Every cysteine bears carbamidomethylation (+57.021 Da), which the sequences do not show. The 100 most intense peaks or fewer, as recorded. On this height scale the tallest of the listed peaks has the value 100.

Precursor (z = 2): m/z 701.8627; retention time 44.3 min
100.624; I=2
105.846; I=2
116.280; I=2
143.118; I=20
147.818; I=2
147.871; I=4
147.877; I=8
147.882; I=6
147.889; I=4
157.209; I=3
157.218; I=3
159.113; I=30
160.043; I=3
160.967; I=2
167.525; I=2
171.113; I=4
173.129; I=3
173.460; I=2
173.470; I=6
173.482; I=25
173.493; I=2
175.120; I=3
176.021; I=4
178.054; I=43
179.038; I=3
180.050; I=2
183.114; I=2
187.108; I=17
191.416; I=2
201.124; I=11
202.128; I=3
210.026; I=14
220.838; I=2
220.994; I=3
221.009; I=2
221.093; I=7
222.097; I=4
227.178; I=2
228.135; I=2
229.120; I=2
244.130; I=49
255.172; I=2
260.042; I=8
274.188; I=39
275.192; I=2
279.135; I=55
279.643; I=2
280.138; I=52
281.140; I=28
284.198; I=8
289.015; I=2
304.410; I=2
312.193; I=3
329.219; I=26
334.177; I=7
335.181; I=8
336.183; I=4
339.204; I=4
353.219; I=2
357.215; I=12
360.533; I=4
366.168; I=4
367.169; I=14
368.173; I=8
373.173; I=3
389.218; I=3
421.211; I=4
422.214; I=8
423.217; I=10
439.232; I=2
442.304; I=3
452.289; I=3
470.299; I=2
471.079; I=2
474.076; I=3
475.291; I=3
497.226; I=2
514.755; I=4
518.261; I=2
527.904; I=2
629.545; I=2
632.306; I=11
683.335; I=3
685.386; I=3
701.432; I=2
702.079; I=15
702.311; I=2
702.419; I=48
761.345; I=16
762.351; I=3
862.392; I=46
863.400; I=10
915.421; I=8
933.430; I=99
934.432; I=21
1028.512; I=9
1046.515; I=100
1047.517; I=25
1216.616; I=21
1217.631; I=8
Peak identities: 175.120 [y1 +R]; 274.188 [y2 +V]; 389.218 [y3 +D]; 518.261 [y4 +E]; 632.306 [y5 +N]; 761.345 [y6 +E]; 862.392 [y7 +T]; 933.430 [y8 +A]; 1046.515 [y9 +L]; 1216.616 [y11 +GI]; 187.108 [b2 +SV]; 244.130 [b3 +G]; 357.215 [b4 +I]; 470.299 [b5 +L]; 915.421 [y8-H2O]; 1028.512 [y9-H2O]; 514.755 [y9-H2O++]; 339.204 [b4-H2O]; 452.289 [b5-H2O]; 159.113 [a2]; 329.219 [a4]; 442.304 [a5]; 143.118 [internal GI-CO]; 171.113 [internal GI]; 227.178 [internal IL]; 284.198 [internal GIL]; 275.192 [y2 13C]; 762.351 [y6 13C]; 863.400 [y7 13C]; 934.432 [y8 13C]; 1047.517 [y9 13C]
Proposed sequence: SVGILATENEDVR
How sure: 0.99
Molecular formula: C58H99N17O23 | Mass error: +0.6 ppm | Intensity explained: 54% | Source protein: Hydroxylamine reductase (hcp, P31101) | Protein positions: 133-145 | Species: Nitratidesulfovibrio vulgaris

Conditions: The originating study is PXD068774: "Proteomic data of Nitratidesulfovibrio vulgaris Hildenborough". This sample is of Nitratidesulfovibrio vulgaris str. Hildenborough origin. The sample: strain: Hildenborough DSM 644; material: whole cell pellet; treatment: no sulfamethoxazole; dose: 0 µM; medium: hydrogen, acetate, sulfate; time: day 31, late stationary phase; extract: tryptic digest of crude extract. Protease for the digest: trypsin. Instrument used: Orbitrap Fusion. Fragmentation used: HCD.